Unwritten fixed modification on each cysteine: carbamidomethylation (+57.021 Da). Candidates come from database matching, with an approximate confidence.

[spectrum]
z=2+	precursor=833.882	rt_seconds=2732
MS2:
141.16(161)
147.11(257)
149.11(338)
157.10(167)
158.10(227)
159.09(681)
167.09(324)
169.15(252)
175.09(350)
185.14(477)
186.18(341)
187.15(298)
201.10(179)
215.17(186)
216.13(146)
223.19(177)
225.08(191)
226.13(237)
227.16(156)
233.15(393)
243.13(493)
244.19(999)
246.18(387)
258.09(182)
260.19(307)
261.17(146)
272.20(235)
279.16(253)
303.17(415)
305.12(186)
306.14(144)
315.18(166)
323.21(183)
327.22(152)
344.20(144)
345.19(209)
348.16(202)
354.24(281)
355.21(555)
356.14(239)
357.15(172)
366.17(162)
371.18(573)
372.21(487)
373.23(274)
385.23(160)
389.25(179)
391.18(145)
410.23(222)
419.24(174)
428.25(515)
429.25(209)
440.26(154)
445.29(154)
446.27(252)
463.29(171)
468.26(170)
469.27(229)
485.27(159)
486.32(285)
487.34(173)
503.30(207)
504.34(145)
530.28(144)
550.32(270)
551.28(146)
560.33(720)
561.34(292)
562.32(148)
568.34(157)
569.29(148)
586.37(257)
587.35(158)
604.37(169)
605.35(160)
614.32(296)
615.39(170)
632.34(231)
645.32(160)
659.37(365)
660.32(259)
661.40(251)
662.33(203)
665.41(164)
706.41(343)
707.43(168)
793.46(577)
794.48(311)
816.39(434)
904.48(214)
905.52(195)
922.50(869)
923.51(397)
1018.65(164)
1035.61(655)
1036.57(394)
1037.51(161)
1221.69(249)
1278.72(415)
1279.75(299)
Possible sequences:
#1 EMQGWIESGYNQPK: very high
Monoisotopic mass: 1665.7457 Da
Bonds covered: 10 of 13
Source protein: Complex 1 LYR protein domain-containing protein (Tb10.61.1790, Q388C0)
Order not shown by the fragments: E1-M2, G9-Y10, N11-Q12
Fragment matches: 147.11 y1+; 244.19 y2+; 486.32 y4+; 706.41 y6+; 793.46 y7+; 922.50 y8+; 1035.61 y9+; 1221.69 y10+; 1278.72 y11+; 261.17 b2+; 389.25 b3+; 446.27 b4+; 632.34 b5+; 354.24 y3-H2O+; 469.27 y4-NH3+; 904.48 y8-H2O+; 243.13 b2-H2O+; 371.18 b3-H2O+; 428.25 b4-H2O+; 614.32 b5-H2O+; 233.15 a2+; 604.37 a5+; 159.09 imm W; 707.43 y6+ 13C; 794.48 y7+ 13C; 923.51 y8+ 13C; 1036.57 y9+ 13C; 1279.75 y11+ 13C

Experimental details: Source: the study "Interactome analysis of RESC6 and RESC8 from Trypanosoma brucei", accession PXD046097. In terms of species, the sample is from Trypanosoma brucei. Conditions of this sample: strain: procyclic form 29-13; material: mitochondrial extract; extract: streptavidin pulldown of biotinylated proteins; genotype: RESC6-TurboID, RESC14 RNAi. The peptides come from proteins digested with trypsin. For these measurements the instrument was Orbitrap Fusion Lumos and fragmentation was done by HCD. The fragment scans are low resolution (about ±0.5 m/z).